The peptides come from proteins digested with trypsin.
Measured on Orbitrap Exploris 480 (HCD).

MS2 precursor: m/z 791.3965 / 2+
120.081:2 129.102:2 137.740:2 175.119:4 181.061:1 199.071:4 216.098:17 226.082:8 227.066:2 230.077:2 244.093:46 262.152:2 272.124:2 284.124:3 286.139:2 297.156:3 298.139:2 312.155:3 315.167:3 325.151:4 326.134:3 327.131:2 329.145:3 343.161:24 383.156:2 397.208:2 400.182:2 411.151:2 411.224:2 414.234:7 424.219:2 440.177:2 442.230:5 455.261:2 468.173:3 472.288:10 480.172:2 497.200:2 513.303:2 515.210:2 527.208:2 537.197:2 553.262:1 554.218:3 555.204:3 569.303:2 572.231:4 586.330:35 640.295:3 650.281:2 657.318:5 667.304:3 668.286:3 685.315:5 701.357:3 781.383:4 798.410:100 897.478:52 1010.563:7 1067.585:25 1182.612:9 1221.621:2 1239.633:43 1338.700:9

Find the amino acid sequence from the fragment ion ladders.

The neutral mass calculated from the precursor m/z 791.3965 and charge 2+ is 1580.778 Da.

y series, C-terminal end first, starting from the mass of water plus a proton (19.018):
y1 175.119: +156.101 = R
y2 262.152: +87.033 = S
y4 472.288: +210.136 = a mass that would fit L/I + P
y5 586.330: +114.042 = N
y6 701.357: +115.027 = D
y7 798.410: +97.053 = P
y8 897.478: +99.068 = V
y9 1010.563: +113.085 = L/I
y10 1067.585: +57.022 = G
y11 1182.612: +115.027 = D
y12 1239.633: +57.021 = G
y13 1338.700: +99.067 = V
MH+ exceeds the last y ion by 243.09, corresponding to a mass that would fit D + Q, or E + N, or G + W

Starting from a proton (1.007), the b series reads from the N-terminus:
b2 244.093: +243.086 = a mass that would fit D + Q, or E + N, or G + W
b3 343.161: +99.068 = V
b4 400.182: +57.021 = G
b5 515.210: +115.028 = D
b6 572.231: +57.021 = G
b7 685.315: +113.084 = L/I

These singly charged ions give only part of the sequence: [243.086 Da]VGDGLVPDN[210.136 Da]SR. Mass does not tell L from I, so L stands for either.

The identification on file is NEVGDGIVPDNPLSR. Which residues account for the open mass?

243.086: NE, 243.086 by calculation
210.136: PL, 210.137 by calculation
The whole peptide comes to 1580.779 Da, against 1580.778 measured.

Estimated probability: 99%
Annotated peaks:
* 175.119 = y1
* 262.152 = y2
* 472.288 = y4
* 586.330 = y5
* 701.357 = y6
* 798.410 = y7
* 897.478 = y8
* 1010.563 = y9
* 1067.585 = y10
* 1182.612 = y11
* 1239.633 = y12
* 1338.700 = y13
* 244.093 = b2
* 343.161 = b3
* 400.182 = b4
* 515.210 = b5
* 572.231 = b6
* 685.315 = b7
* 455.261 = y4-NH3
* 569.303 = y5-NH3
* 781.383 = y7-NH3
* 1221.621 = y12-H2O
* 226.082 = b2-H2O
* 227.066 = b2-NH3
* 325.151 = b3-H2O
* 326.134 = b3-NH3
* 383.156 = b4-NH3
* 497.200 = b5-H2O
* 554.218 = b6-H2O
* 555.204 = b6-NH3
* 667.304 = b7-H2O
* 668.286 = b7-NH3
* 216.098 = a2
* 315.167 = a3
* 657.318 = a7
* 230.077 = DN internal
* 272.124 = VGD internal
* 286.139 = EVG internal
* 312.155 = VPD internal
* 327.131 = PDN internal
* 329.145 = VGDG internal